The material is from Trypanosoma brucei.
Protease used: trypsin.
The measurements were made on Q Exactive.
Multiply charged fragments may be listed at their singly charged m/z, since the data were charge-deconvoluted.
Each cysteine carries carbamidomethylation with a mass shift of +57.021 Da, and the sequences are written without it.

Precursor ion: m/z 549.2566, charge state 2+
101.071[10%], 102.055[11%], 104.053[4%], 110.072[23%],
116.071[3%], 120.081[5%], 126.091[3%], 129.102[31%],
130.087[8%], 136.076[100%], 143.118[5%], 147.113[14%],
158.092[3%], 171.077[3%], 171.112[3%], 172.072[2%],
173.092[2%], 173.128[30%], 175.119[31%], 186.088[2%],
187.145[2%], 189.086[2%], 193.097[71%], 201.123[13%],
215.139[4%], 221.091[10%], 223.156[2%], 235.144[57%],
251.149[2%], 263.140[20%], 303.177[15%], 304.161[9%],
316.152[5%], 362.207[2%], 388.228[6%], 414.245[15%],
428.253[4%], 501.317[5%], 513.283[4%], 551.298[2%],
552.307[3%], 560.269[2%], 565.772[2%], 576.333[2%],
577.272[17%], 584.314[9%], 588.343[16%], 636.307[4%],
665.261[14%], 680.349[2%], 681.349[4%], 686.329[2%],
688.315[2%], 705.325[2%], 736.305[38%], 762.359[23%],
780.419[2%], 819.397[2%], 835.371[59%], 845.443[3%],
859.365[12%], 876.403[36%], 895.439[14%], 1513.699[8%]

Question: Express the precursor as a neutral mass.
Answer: That works out to 1096.499 Da: (m/z − 1.00728) × 2.

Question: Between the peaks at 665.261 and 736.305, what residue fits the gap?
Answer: The peaks are 71.044 apart, matching alanine (A) with residue mass 71.037.

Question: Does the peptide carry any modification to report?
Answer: None to report.

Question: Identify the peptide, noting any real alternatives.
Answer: YVVASCDGAR
Probability: 98%

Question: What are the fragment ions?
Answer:
* 136.076 = immonium Y
* 835.371 = y8
* 235.144 = a2
* 736.305 = y7
* 175.119 = y1
* 263.140 = b2
* 303.177 = y3
* 665.261 = y6
* 143.118 = VA-28 internal
* 171.112 = VA internal
* 158.092 = y1-17
* 362.207 = b3

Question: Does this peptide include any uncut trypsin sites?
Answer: No site was missed.

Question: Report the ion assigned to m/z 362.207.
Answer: The ion observed at m/z 362.207 is b3. It represents the first 3 residues (YVV), charge 1+.